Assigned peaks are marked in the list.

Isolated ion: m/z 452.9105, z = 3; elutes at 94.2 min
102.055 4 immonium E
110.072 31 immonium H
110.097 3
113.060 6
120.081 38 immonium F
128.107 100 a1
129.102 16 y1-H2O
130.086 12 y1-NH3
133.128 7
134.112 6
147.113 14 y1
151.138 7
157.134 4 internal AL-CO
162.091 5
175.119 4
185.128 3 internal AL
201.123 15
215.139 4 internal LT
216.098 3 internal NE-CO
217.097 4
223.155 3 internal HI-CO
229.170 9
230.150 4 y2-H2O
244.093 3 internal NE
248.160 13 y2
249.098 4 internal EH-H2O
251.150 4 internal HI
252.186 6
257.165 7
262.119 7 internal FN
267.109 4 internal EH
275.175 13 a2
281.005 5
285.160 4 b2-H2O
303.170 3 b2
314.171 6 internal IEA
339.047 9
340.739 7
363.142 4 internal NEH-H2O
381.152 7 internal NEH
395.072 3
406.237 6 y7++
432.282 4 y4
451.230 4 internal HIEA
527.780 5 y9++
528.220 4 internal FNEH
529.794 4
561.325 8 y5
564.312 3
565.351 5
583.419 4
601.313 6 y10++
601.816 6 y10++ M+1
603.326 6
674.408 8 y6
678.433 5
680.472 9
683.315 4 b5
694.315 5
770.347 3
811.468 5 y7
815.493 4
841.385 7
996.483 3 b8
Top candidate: [+42.0106]-LFNEHIEALTK
Probability: 0.99
Other contenders: -
Elemental formula: C62H97N15O19
Monoisotopic mass: 1355.7085 Da
Share of listed intensity explained: 70%
Protein match: Transcription elongation regulator 1 (TCERG1, O14776)
Position in protein: 945-955
Neutral mass: 1355.710 Da
Order not shown by the fragments: N3-E4

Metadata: Origin (species): Homo sapiens. Sample conditions: strain: SH-SY5Y; material: cells; genotype: tetracycline-inducible TrkA expression, induced; treatment: NGF, unstimulated control (SILAC mix); method: Q Exactive, triple SILAC labelling; extract: whole proteome, fractionated; silac time points: 0, 24, 48 h; fraction: F2. The protease used was trypsin. Acquired with HCD fragmentation.